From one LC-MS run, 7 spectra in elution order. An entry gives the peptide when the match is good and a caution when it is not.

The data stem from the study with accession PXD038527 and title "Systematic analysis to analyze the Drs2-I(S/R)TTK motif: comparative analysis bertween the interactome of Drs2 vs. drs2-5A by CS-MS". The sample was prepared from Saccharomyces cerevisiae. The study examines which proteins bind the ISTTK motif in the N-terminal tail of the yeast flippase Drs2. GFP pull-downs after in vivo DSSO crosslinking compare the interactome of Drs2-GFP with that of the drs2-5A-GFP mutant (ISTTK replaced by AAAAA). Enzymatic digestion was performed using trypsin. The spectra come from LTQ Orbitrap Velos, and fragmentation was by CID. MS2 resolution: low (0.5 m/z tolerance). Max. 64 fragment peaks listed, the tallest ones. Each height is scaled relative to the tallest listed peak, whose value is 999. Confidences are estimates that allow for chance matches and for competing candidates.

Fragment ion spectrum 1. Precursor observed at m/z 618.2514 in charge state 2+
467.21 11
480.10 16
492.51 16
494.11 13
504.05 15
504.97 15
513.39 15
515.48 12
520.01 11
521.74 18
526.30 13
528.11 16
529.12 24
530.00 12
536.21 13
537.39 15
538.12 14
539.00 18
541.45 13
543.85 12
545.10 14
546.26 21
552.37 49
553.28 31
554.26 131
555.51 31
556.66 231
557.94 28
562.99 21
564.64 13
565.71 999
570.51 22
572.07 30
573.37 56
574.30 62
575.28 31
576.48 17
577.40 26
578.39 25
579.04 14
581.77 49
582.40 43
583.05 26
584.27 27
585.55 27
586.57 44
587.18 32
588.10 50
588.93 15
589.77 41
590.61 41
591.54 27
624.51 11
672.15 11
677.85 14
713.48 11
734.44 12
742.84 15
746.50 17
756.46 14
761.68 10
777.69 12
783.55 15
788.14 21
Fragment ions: no assignments
Candidate: no confident match
Neutral mass: 1234.488 Da

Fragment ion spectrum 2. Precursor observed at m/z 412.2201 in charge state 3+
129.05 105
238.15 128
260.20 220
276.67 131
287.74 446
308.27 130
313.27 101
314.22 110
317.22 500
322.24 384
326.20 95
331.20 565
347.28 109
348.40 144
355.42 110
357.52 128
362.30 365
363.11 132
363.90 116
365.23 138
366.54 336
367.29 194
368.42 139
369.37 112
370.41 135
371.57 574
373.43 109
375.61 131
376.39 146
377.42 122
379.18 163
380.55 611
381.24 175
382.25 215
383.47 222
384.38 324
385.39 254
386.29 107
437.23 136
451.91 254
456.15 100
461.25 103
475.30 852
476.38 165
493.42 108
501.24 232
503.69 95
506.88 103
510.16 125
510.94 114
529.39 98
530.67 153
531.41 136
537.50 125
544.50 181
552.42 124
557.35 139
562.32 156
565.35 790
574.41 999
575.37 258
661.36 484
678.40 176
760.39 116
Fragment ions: 362.30: y3, 475.30: y4, 574.41: y5, 287.74: y5²⁺, 461.25: b4, 562.32: b5, 661.36: b6, 331.20: b6²⁺, 760.39: b7, 380.55: b7²⁺, 437.23: b8²⁺, 322.24: b6-H2O²⁺, 476.38: y4 13C, 575.37: y5 13C
Candidate: GKDC(cam)TVVISQK
Est. probability: 0.99
Competing matches: none close
Protein's organism: Saccharomyces cerevisiae; Neutral mass: 1233.638 Da

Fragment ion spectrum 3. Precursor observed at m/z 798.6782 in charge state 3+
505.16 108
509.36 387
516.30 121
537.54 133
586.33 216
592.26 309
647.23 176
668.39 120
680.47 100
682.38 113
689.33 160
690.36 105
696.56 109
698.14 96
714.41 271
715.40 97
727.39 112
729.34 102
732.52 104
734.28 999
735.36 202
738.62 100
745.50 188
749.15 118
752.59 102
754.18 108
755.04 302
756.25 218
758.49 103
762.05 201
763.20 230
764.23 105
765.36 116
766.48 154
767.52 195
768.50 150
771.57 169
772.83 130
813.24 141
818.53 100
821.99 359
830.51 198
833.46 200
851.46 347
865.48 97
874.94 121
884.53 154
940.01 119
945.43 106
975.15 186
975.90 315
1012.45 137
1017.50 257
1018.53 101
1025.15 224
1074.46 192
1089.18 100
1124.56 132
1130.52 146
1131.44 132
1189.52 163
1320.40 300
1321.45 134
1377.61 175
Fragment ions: 516.30: y5, 647.23: y6, 734.28: y7, 833.46: y8, 1017.50: y10, 509.36: y10²⁺, 1189.52: b11, 1377.61: b13, 689.33: b13²⁺, 940.01: b18²⁺, 1025.15: b20²⁺, 1124.56: b22²⁺, 698.14: b7-H2O, 813.24: b8-NH3, 586.33: b11-H2O²⁺, 821.99: b16-H2O²⁺, 865.48: b17-H2O²⁺, 945.43: b9 or y18-H2O²⁺, 1074.46: y11 or b10, 1320.40: b12 or y13, 735.36: y7 13C, 1018.53: y10 13C
Candidate: ISGNDNDNDEDMGPSVSMAVQAK
Est. probability: 0.90
Competing matches: none close
Protein's organism: Saccharomyces cerevisiae; Neutral mass: 2393.013 Da

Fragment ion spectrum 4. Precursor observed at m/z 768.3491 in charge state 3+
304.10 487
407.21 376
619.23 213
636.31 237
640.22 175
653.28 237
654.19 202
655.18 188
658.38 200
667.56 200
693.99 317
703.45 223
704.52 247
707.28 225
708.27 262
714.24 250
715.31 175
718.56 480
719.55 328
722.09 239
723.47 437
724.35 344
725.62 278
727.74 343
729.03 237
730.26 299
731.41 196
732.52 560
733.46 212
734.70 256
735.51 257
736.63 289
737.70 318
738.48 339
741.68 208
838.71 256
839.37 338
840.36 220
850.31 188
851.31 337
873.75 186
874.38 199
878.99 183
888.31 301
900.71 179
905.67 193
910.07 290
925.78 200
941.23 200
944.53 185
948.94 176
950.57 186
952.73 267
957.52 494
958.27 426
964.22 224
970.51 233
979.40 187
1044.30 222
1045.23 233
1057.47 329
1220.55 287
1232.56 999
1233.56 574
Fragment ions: 619.23: y5, 839.37: y7, 1057.47: y9, 1220.55: y10, 850.31: y14²⁺, 964.22: y16²⁺, 730.26: y18³⁺, 718.56: b6, 658.38: b11-H2O²⁺ or y11-H2O²⁺, 667.56: y11²⁺ or b11²⁺, 970.51: y8 or b8, 840.36: y7 13C
Candidate: DFNKVNDHLYSMGYNIGC(cam)R
Est. probability: 0.99
Competing matches: none close
Protein's organism: Saccharomyces cerevisiae; Neutral mass: 2302.025 Da

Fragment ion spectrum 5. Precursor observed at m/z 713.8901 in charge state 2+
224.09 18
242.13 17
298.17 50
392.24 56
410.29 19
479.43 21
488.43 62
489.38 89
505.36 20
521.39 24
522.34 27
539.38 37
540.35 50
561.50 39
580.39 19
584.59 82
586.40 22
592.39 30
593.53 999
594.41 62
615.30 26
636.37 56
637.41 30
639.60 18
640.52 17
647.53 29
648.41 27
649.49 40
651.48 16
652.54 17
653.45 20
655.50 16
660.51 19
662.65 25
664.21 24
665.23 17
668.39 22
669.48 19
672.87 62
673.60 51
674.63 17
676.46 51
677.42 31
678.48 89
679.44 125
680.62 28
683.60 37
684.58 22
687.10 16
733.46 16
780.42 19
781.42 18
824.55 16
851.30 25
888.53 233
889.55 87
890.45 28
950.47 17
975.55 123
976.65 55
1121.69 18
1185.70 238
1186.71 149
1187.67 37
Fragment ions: 676.46: y5, 888.53: y7, 975.55: y8, 488.43: y8²⁺, 1185.70: y10, 593.53: y10²⁺, 539.38: b5, 636.37: b6, 584.59: y10-H2O²⁺, 521.39: b5-H2O, 522.34: b5-NH3, 733.46: b7-H2O, 637.41: b6 13C, 889.55: y7 13C, 976.65: y8 13C, 1186.71: y10 13C
Candidate: QIPLSPDQM(ox)ILR
Est. probability: 0.99
Competing matches: none close
Protein's organism: Saccharomyces cerevisiae; Neutral mass: 1425.766 Da

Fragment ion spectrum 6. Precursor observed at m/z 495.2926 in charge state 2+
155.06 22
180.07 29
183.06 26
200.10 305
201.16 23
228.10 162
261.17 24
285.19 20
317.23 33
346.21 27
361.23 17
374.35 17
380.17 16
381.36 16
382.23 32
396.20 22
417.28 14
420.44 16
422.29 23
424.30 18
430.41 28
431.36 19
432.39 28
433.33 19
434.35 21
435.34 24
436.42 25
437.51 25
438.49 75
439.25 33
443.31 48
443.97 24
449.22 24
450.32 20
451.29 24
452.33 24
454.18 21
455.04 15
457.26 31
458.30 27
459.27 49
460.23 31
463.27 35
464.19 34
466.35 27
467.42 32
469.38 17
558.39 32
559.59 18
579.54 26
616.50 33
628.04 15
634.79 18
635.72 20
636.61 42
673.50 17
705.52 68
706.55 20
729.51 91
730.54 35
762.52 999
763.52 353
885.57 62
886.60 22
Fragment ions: 317.23: y3, 430.41: y4, 558.39: y5, 705.52: y6, 762.52: y7, 228.10: b2, 285.19: b3, 432.39: b4, 200.10: a2, 706.55: y6 13C, 763.52: y7 13C
Candidate: NIGFQIGLK
Est. probability: 0.99
Competing matches: none close
Protein's organism: Saccharomyces cerevisiae; Neutral mass: 988.571 Da

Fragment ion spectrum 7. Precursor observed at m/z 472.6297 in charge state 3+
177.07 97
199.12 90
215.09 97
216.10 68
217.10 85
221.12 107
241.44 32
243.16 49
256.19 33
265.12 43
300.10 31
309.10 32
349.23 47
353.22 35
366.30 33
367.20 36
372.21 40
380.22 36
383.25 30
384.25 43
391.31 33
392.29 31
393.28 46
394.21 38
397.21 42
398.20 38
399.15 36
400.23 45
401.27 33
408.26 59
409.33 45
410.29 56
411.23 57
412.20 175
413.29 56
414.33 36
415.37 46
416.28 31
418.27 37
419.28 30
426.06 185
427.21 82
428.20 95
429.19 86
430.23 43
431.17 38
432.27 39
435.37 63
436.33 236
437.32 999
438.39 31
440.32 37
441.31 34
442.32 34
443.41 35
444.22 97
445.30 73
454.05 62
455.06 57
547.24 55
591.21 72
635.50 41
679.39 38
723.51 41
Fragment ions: no assignments
Candidate: no peptide assigned
Neutral mass: 1414.867 Da